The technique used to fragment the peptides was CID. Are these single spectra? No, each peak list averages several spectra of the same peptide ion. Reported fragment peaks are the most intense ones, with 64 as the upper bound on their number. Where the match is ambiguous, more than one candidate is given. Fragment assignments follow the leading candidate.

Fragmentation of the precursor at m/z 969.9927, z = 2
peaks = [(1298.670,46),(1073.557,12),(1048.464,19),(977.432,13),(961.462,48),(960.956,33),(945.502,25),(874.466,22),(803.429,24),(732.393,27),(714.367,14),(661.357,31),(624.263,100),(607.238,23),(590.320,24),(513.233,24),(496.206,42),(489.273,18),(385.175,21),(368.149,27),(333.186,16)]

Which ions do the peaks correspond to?
333.186 y2 +WK | 489.273 y4 +GV | 590.320 y5 +T | 661.357 y6 +A | 732.393 y7 +A | 803.429 y8 +A | 874.466 y9 +A | 945.502 y10 +A | 1073.557 y11 +Q | 1298.670 y13 +PQ | 385.175 b3 +QQQ | 513.233 b4 +Q | 368.149 b3-NH3 | 496.206 b4-NH3 | 624.263 b5-NH3 | 977.432 b8-NH3 | 1048.464 b9-NH3 | 961.462 precursor-NH3 2+

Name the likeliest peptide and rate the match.
#1 QQQQQPQQAAAAATGVWK | confident, 99%

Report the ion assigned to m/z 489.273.
Ion y4 is the peak at m/z 489.273: the last 4 residues (GVWK), charge 1+.

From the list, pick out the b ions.
b3 and b4.

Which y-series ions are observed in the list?
y2, y4, y5, y6, y7, y8, y9, y10, y11 and y13.